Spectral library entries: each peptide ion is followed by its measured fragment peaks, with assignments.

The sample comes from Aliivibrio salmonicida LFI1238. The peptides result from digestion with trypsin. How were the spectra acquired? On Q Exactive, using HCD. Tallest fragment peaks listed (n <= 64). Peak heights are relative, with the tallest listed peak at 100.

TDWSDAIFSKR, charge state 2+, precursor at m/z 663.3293
101.071	5	?
102.055	3	?
110.072	12	?
120.081	4	F immonium
129.066	7	?
129.102	9	?
130.065	11	?
132.081	7	?
136.076	4	?
145.061	2	?
145.097	3	?
147.113	2	?
158.060	3	?
158.092	2	y1-NH3
159.092	100	W immonium
170.060	2	?
171.076	11	?
173.056	2	?
175.119	21	y1
187.086	5	?
189.087	11	a2
199.071	2	b2-H2O
199.180	3	?
216.134	2	int SK
217.082	15	b2
227.175	2	?
246.123	2	int WS-CO
256.093	2	int SDA-H2O
257.092	3	?
272.175	2	?
273.134	3	?
274.103	3	int SDA
274.118	8	int WS
284.103	2	?
301.129	4	?
302.114	4	int DW
303.214	3	y2
371.135	2	int DWS-H2O
372.118	2	?
385.152	2	b3-H2O
387.187	2	int SDAI
389.145	3	int DWS
390.245	8	y3
403.161	4	b3
412.161	2	?
460.181	1	int WSDA
462.251	2	y8²⁺
490.196	2	b4
520.285	2	y4-NH3
537.314	19	y4
546.777	4	y9-NH3²⁺
555.290	7	y9²⁺
557.304	3	?
612.804	3	y10²⁺
621.303	2	?
628.341	4	?
650.398	11	y5
676.256	2	b6
692.338	3	?
721.435	17	y6
836.462	16	y7
905.482	2	y8-H2O
923.494	26	y8
1109.573	6	y9
ID confidence: 0.99